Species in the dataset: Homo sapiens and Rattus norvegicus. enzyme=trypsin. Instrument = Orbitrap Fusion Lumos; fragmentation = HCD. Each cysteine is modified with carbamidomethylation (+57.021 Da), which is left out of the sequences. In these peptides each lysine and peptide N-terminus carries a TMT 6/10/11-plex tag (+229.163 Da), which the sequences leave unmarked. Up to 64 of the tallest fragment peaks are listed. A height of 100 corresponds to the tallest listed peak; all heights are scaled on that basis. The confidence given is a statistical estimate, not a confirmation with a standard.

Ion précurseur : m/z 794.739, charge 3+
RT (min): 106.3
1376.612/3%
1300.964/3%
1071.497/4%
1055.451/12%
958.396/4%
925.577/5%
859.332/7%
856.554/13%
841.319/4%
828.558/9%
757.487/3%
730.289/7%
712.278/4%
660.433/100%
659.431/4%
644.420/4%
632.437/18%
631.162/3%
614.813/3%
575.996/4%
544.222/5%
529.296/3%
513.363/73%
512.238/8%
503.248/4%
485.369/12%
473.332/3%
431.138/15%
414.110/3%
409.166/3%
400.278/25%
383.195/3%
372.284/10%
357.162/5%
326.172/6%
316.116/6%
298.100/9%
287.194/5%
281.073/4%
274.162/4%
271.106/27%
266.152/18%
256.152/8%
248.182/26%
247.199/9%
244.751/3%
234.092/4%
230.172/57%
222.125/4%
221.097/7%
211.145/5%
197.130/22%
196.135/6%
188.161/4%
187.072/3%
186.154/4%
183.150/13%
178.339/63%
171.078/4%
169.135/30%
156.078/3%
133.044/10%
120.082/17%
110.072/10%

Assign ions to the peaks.
271.106 (y2), 431.138 (y3), 544.222 (y4), 730.289 (y6), 859.332 (y7), 958.396 (y8), 1055.451 (y9), 287.194 (b1), 400.278 (b2), 513.363 (b3), 660.433 (b4), 757.487 (b5), 856.554 (b6), 712.278 (y6-H2O), 841.319 (y7-H2O), 372.284 (a2), 485.369 (a3), 632.437 (a4), 828.558 (a6), 169.135 (internal PV-CO), 183.150 (internal PL-CO), 187.072 (internal EG), 197.130 (internal PV), 211.145 (internal PL), 298.100 (internal CH), 316.116 (internal EGE), 326.172 (internal PVE), 357.162 (internal PVC), 383.195 (internal PVEG), 512.238 (internal PVEGE), 110.072 (Imm-H), 120.082 (Imm-F), 133.044 (Imm-C(cam)), 230.172 (intact tag)

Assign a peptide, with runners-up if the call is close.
{"GLLFPVCTPLPVEGELCHD": "99%"}

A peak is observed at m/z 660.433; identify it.
m/z 660.433 is b4: the first 4 residues (GLLF), charge 1+.

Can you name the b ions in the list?
b1, b2, b3, b4, b5 and b6.